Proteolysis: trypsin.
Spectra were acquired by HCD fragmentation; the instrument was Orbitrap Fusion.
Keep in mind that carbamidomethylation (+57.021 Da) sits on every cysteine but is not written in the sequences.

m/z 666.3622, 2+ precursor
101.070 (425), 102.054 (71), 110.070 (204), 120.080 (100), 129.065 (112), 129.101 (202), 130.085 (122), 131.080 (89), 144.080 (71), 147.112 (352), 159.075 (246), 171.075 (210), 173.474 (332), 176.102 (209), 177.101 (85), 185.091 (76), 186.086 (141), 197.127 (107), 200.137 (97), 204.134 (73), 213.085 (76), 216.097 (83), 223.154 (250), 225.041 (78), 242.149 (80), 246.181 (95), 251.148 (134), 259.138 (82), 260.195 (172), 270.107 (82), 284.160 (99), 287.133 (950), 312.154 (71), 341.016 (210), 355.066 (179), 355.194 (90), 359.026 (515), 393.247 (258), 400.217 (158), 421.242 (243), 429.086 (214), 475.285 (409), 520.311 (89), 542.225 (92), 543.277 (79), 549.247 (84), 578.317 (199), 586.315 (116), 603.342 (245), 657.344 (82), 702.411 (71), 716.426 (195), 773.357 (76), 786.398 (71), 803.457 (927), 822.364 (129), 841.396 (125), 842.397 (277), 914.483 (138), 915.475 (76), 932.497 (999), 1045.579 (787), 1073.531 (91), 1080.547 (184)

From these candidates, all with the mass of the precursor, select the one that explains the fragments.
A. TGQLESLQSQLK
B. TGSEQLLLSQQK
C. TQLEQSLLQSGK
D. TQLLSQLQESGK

A = TGQLESLQSQLK.

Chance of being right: 0.99
Peak assignments: y8 at 932.497, b3 at 287.133, y7 at 803.457, y9 at 1045.579, immonium Q at 101.070, y4 at 475.285, y1 at 147.112, b2 at 159.075, y5 at 603.342, y1-H2O at 129.101, y10-H2O++ at 578.317, y6 at 716.426, y2 at 260.195, b4 at 400.217, internal GQ at 186.086, y8-H2O at 914.483, y1-NH3 at 130.085, y5-NH3 at 586.315, a2 at 131.080, internal QS at 216.097, a3 at 259.138, b3-NH3 at 270.107, internal QL at 242.149, y8-NH3 at 915.475, immonium E at 102.054